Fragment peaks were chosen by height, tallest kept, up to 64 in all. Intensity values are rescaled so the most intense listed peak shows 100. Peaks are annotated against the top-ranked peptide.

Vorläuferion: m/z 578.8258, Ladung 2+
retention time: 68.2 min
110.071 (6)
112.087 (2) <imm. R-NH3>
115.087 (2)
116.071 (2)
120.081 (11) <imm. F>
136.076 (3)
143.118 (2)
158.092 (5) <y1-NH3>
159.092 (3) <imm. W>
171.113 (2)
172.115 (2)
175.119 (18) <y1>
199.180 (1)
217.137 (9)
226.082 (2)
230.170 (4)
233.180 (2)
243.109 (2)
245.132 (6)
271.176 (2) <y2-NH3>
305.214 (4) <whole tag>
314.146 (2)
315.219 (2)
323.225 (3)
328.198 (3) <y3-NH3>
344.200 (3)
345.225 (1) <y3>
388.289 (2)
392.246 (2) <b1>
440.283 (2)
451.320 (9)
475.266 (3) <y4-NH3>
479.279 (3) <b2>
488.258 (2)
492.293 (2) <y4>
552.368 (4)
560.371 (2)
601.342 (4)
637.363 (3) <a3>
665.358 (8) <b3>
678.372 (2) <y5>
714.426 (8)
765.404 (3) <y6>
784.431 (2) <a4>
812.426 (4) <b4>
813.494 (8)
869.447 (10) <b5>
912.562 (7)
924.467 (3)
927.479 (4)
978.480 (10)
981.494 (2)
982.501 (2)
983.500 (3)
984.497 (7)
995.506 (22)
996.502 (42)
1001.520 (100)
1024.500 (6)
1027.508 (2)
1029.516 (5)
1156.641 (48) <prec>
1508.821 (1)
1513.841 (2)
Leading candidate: (tmtpro)-SSWFGLR (confidence 99%)
PTMs: a TMTpro tag on the N-terminus
Formula: C48[13C]7H82N12[15N]2O13
Theoretical neutral mass: 1155.6361 Da
Matched intensity: 31%
Bond coverage: 6 of 6
Protein: Rab11 family-interacting protein 5 (Rab11fip5, A0A0G2K1W1)
Location: 502-508

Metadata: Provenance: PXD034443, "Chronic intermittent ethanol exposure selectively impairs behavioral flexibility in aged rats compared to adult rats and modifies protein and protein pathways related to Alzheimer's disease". Sample source (organism): Rattus norvegicus. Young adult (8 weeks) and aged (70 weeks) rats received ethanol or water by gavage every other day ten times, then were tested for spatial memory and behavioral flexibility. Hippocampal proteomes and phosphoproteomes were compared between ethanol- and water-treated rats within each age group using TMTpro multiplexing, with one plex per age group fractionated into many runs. Sample details: material: hippocampus; time: young adult (8 weeks old at start); tmt mix: ethanol gavage and water gavage rats; fraction: 18. Protease for the digest: trypsin. For these measurements the instrument was Q Exactive HF.